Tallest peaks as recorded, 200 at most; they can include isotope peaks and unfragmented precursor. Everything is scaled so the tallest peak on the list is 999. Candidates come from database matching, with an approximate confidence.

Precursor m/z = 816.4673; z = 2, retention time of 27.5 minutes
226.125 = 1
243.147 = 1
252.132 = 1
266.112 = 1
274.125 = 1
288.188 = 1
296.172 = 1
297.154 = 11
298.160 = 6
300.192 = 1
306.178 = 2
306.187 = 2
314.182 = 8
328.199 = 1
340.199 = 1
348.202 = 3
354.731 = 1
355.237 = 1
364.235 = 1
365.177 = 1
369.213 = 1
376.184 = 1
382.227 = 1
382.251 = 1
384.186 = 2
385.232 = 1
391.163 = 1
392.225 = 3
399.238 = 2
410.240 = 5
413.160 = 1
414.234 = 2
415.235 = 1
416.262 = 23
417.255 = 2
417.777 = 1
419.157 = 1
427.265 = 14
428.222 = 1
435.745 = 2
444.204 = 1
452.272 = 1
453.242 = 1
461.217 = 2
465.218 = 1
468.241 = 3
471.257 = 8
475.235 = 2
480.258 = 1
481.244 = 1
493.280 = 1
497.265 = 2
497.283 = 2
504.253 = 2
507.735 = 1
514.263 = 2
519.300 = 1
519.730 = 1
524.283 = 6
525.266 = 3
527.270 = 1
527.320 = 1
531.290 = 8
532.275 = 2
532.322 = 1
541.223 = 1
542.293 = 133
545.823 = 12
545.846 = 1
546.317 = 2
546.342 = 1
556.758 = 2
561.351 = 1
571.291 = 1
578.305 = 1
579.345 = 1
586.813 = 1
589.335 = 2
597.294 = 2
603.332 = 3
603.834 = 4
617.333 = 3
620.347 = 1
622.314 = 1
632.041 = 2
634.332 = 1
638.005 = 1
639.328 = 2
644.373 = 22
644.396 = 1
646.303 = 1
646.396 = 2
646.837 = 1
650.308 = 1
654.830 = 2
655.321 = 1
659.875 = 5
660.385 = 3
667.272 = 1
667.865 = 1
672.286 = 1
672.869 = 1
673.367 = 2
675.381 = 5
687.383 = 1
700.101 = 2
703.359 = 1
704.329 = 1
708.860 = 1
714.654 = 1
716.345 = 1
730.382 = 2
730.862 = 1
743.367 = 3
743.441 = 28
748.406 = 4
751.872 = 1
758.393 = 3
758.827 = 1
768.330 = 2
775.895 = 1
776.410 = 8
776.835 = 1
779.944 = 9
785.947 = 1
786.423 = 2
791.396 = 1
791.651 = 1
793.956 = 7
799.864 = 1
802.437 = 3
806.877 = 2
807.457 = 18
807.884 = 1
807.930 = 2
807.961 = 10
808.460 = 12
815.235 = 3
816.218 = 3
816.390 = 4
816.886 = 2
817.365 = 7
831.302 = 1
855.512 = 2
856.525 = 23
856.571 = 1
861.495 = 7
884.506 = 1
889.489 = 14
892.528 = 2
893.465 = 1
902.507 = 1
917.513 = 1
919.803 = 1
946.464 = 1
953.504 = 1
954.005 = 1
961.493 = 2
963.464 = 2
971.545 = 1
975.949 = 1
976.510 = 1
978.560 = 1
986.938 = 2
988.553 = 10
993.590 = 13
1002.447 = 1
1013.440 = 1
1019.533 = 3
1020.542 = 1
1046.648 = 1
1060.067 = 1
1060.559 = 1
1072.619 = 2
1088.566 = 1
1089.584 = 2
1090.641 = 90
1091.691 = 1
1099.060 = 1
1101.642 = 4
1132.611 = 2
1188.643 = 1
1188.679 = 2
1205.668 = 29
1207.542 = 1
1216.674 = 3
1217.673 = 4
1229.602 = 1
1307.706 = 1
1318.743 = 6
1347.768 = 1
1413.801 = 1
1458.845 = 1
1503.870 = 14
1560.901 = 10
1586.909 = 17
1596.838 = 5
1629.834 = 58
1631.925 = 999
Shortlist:
1. AGK(cam)LDPHLVLDQLR, probability 0.40
2. (cam)-AGKLDPHLVLDQLR, probability 0.30
The doubt is over which residue is modified.
Neutral mass: 1630.920 Da
Peak annotations for the first candidate: parent (1631.925), b5 (542.293), y9 (1090.641), y10 (1205.668), y6 (743.441), y3 (416.262), y7 (856.525), y5 (644.373), parent-H2O++ (807.457), b4 (427.265), y12 (1503.870), b8 (889.489), y8 (993.590), parent-H2O++ 2nd isotope (808.460), y9++ (545.823), b3-NH3 (297.154), parent-H2O++ isotope (807.961), y13 (1560.901), b9 (988.553), b7 (776.410), y4 (531.290), internal-GK(cam)LD (471.257), b3 (314.182), a8 (861.495), b5-H2O (524.283), y11 (1318.743), b4-NH3 (410.240), internal-PHLVLD (675.381), y11++ (659.875), b10 (1101.642), a7 (748.406), b11 isotope (1217.673), b7-H2O (758.393), b11 (1216.674), b5-NH3 (525.266), internal-PHL (348.202), y10++ (603.332), y9-H2O (1072.619), internal-K(cam)LD (414.234), y3-NH3 (399.238), y4-NH3 (514.263), a11 (1188.679), b3-H2O (296.172), b6-NH3 (622.314), b12++ (672.869), y10-NH3 (1188.643)

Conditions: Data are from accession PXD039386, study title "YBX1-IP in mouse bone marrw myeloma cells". The origin of the sample is Mus musculus. Cell lysis, YBX1 immunoprecipitation, SDS-PAGE, in-gel reduction (DTT), alkylation (iodoacetamide) and trypsin digestion, peptide extraction with acetonitrile/formic acid; LC-MS/MS on Q Exactive HF. Experimental condition: material: bone marrow myeloma cells; treatment: immunoprecipitation with anti-YBX1 antibody; extract: YBX1 immunoprecipitate, in-gel trypsin digest. The proteins had been digested by trypsin. Instrument: Q Exactive HF, CID.